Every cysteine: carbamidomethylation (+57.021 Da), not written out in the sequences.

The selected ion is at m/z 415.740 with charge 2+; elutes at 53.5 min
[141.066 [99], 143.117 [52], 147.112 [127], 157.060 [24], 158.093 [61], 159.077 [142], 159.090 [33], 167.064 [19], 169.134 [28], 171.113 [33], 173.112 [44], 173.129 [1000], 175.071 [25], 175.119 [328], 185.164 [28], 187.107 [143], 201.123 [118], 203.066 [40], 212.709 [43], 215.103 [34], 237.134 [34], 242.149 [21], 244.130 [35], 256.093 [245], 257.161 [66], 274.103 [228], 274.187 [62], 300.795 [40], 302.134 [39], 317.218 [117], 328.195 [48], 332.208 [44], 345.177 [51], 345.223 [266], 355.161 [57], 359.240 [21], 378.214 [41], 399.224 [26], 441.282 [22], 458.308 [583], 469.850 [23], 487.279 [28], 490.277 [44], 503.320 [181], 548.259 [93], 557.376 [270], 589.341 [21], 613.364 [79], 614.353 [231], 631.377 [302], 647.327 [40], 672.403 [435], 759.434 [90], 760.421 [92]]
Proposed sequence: ASDVLAVR
Match confidence: 0.99
Monoisotopic mass: 829.4658 Da
Matched intensity: 53%
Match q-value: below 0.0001
Precursor neutral mass: 829.465 Da
Interpreted peaks:
[141.066 [99] b2-H2O, 143.117 [52] int AV-CO, 147.112 [127] ?, 157.060 [24] ?, 158.093 [61] y1-NH3, 159.077 [142] b2, 159.090 [33] ?, 167.064 [19] ?, 169.134 [28] ?, 171.113 [33] int AV, 173.112 [44] ?, 173.129 [1000] ?, 175.071 [25] int SD-CO, 175.119 [328] y1, 185.164 [28] ?, 187.107 [143] int DV-CO, 201.123 [118] ?, 203.066 [40] int SD, 212.709 [43] ?, 215.103 [34] int DV, 237.134 [34] ?, 242.149 [21] ?, 244.130 [35] ?, 256.093 [245] b3-H2O, 257.161 [66] y2-NH3, 274.103 [228] b3, 274.187 [62] y2, 300.795 [40] ?, 302.134 [39] int SDV, 317.218 [117] ?, 328.195 [48] y3-NH3, 332.208 [44] ?, 345.177 [51] ?, 345.223 [266] y3, 355.161 [57] b4-H2O, 359.240 [21] ?, 378.214 [41] ?, 399.224 [26] int DVLA, 441.282 [22] y4-NH3, 458.308 [583] y4, 469.850 [23] ?, 487.279 [28] ?, 490.277 [44] ?, 503.320 [181] ?, 548.259 [93] ?, 557.376 [270] y5, 589.341 [21] ?, 613.364 [79] ?, 614.353 [231] ?, 631.377 [302] ?, 647.327 [40] ?, 672.403 [435] y6, 759.434 [90] y7, 760.421 [92] ?]

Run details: Biological source: Rattus norvegicus. Sample conditions: strain: Sprague-Dawley; material: liver; treatment: disulfiram; dose: 100 mg/kg body weight; medium: standard diet; time: 12 weeks. Proteolysis: trypsin. Fragmentation was carried out by HCD, with Q Exactive as the instrument.